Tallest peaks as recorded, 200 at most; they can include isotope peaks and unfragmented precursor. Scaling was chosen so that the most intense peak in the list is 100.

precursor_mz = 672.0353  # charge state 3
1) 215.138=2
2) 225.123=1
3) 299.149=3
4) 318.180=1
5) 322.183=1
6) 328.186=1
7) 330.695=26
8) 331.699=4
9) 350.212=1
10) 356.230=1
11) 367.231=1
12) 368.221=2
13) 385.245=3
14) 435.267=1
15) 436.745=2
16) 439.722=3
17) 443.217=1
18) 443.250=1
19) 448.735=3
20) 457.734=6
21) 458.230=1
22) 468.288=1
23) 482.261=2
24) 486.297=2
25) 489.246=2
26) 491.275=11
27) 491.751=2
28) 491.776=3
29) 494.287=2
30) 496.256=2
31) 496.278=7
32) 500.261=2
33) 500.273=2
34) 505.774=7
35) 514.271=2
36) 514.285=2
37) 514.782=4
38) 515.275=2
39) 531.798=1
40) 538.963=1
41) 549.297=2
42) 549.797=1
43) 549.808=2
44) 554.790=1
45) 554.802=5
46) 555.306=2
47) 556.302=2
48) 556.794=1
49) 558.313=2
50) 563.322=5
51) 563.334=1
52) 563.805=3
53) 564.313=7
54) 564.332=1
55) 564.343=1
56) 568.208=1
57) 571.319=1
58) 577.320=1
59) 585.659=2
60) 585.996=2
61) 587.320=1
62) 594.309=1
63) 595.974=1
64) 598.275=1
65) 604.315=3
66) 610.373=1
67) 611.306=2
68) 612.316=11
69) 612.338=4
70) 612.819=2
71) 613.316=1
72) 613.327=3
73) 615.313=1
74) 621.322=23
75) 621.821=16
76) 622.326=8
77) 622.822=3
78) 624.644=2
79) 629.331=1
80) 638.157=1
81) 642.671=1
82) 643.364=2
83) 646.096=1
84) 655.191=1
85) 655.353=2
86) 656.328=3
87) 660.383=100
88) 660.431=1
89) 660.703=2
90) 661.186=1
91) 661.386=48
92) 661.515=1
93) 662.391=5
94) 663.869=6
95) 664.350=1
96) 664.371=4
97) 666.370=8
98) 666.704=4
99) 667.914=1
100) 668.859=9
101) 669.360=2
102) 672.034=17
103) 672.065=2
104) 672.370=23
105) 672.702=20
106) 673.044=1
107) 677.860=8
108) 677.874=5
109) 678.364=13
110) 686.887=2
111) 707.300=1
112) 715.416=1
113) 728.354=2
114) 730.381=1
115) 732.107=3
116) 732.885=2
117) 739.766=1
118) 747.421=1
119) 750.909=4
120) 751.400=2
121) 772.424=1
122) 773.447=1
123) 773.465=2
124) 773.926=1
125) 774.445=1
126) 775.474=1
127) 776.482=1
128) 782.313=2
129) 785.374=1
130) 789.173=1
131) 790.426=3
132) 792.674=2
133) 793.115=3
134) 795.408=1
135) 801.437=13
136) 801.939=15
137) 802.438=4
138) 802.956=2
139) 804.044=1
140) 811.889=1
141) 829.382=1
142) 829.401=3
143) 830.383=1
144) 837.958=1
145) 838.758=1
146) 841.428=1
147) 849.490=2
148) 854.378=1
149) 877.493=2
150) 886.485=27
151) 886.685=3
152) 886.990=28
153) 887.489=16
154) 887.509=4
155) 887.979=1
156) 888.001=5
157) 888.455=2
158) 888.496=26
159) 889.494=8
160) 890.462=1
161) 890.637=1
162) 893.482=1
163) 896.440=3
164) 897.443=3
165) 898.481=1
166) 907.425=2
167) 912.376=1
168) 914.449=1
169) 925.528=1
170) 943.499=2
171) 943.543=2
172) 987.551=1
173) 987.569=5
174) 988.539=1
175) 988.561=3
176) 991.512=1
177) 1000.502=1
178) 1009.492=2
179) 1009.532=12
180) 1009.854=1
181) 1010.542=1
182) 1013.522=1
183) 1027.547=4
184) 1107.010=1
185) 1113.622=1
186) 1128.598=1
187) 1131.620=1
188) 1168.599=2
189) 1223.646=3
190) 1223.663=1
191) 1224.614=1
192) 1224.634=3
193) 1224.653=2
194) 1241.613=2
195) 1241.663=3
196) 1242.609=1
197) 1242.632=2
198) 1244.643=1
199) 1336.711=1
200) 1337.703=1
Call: ELGLTERDIVDIPQLFR - 99%
Formula: C90H148N24O28; Theoretical neutral mass: 2013.0895 Da; Share of listed intensity explained: 65%; Bond coverage: 11 of 16; Protein: Protein-arginine deiminase type-4 (PADI4, E1BCN3); Protein positions: 636-652; Species: Bos taurus; Measured neutral mass: 2013.084 Da; Residues whose order the peaks leave open: E1-L2, G3-L4, E6-D8, F16-R17
Fragment matches:
215.138: a2
225.123: b2-H2O
322.183: y2
328.186: int. DIV
330.695: y5++
385.245: int. LGLT
435.267: y3
448.735: b8-H2O++
457.734: b8++
494.287: y8++
496.278: b5-H2O
514.271: b9++
514.285: b5
554.802: b10-H2O++
555.306: b10-H2O++ M+1
563.322: y4
563.805: b10++
612.316: b11-H2O++
612.819: b11-H2O++ M+1
613.316: b11-H2O++ M+2
621.322: b11++
621.821: b11++ M+1
622.326: b11++ M+2
622.822: b11++ M+3
643.364: y5-NH3
660.383: y5
666.370: precursor-NH3+++
666.704: precursor-NH3+++ M+1
668.859: b12-H2O++
669.360: b12-H2O++ M+1
672.034: precursor+++
672.370: precursor+++ M+1
672.702: precursor+++ M+2
677.860: b12++
677.874: y11-NH3++
678.364: b12++ M+1
750.909: y12++
773.465: y6
790.426: b14++
801.437: y13++
801.939: y13++ M+1
802.438: y13++ M+2
837.958: b15-H2O++
877.493: y15-H2O++
886.485: y15++
886.990: y15++ M+1
887.489: y15++ M+2
888.496: y7
889.494: y7 M+1
896.440: b8-H2O
897.443: b8-NH3
914.449: b8
987.569: y8
1009.532: b9-H2O
1010.542: b9-H2O M+1
1027.547: b9
1223.646: b11-H2O
1224.634: b11-NH3
1241.613: b11
1242.609: b11 M+1
1336.711: b12-H2O
1337.703: b12-H2O M+1

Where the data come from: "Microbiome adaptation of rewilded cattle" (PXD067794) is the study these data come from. Sample from Bos taurus. Microbial cells washed off faeces with tert-butanol/Tween buffer, bead-beaten in SDS lysis buffer, cleaned by SDS-PAGE, in-gel trypsin digestion; nano-LC-MS/MS on a timsTOF Pro. Conditions of this sample: material: feces; setting: rewilded free-ranging herd, forest and coastal foraging; extract: microbial cell protein, in-gel tryptic digest. The protein sample was treated with trypsin for digestion. What were the spectra measured on? timsTOF Pro.